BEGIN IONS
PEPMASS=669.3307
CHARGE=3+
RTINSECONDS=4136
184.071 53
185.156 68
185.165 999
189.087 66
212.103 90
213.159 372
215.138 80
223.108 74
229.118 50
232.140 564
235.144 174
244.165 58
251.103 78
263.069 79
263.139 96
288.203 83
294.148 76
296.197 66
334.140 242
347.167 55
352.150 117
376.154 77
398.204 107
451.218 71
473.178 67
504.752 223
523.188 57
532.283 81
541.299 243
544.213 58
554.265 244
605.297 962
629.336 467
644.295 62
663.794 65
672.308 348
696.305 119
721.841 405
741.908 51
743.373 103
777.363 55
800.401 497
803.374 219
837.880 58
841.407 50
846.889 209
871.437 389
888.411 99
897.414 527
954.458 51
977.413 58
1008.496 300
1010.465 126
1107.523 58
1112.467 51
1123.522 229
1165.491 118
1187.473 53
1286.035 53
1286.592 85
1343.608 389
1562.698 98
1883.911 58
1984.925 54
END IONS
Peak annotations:
232.140,y2 +GR
347.167,y3 +D
532.283,y5 +GK
629.336,y6 +P
743.373,y7 +N
800.401,y8 +G
871.437,y9 +A
1008.496,y10 +H
504.752,y10++
1123.522,y11 +D
1286.592,y12 +Y
1343.608,y13 +G
672.308,y13++
721.841,y14++ +V
803.374,y15++ +Y
846.889,y16++ +S
897.414,y17++ +T
213.159,b2 +VI
663.794,y13-NH3++
837.880,y16-H2O++
888.411,y17-H2O++
296.197,b3-H2O
185.165,a2
189.087,int. TS
212.103,int. NP
215.138,int. IT
223.108,int. SY-CO
235.144,int. YV-CO
251.103,int. SY
263.139,int. YV
334.140,int. TSY-H2O
352.150,int. TSY
398.204,int. PGKD
451.218,int. TSYV
473.178,int. GYDH
Interpretation: VITSYVGYDHAGNPGKDGR - confident, 99%
Mods: none
Error: +2.4 ppm
Matched intensity: 71%
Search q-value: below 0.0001
Taxon: Chlorobaculum tepidum
Residues the ladder does not order: V1-I2, G15-K16, G18-R19

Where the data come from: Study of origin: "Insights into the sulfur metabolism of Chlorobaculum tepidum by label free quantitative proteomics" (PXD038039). Sample: Chlorobaculum tepidum TLS. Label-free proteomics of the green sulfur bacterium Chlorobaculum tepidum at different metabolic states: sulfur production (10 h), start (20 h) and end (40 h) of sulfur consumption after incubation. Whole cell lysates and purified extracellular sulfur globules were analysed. Sample details: material: whole cell lysate; time: 40 hours post incubation. Proteins were subjected to digestion with trypsin. Precursors were fragmented using HCD.